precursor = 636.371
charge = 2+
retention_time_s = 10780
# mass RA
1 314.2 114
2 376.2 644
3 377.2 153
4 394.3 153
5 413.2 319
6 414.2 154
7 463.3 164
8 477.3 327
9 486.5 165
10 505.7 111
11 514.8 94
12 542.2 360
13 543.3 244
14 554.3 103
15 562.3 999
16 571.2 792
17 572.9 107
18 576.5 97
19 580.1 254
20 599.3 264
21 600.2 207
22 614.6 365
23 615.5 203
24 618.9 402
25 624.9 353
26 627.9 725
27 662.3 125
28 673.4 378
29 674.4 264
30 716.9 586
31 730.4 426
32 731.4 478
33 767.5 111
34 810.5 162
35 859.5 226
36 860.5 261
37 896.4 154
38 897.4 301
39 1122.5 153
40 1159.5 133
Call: (ac)-ASIVEGPLSK(tmt)
Chance of being right: 99%
Monoisotopic mass: 1270.7336 Da; Share of listed intensity explained: 31%; Protein: Oxysterol-binding protein (Osbpl9, A0A8I6ANM6); Position in protein: 2-11; Neutral mass: 1270.727 Da; Order taken from the database: S2-I3
Assigned peaks:
b3 314.2
y1 376.2
y1 iso1 377.2
b4 413.2
y2 463.3
b5 542.2
y3 576.5
y9(2+) 580.1
b6 599.3
y4 673.4
y5 730.4
y6 859.5
b9 896.4

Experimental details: The sample is from Rattus norvegicus. Experimental condition: strain: Han Wistar (RjHan:WI); time: 12 weeks on diet; diet: CDAA and CSAA animals mixed in one TMT plex. The protease used was trypsin. Mass spectrometer: Orbitrap Fusion Lumos. Fragmentation method: CID. Low-resolution MS/MS; allow 0.5 m/z on fragment masses.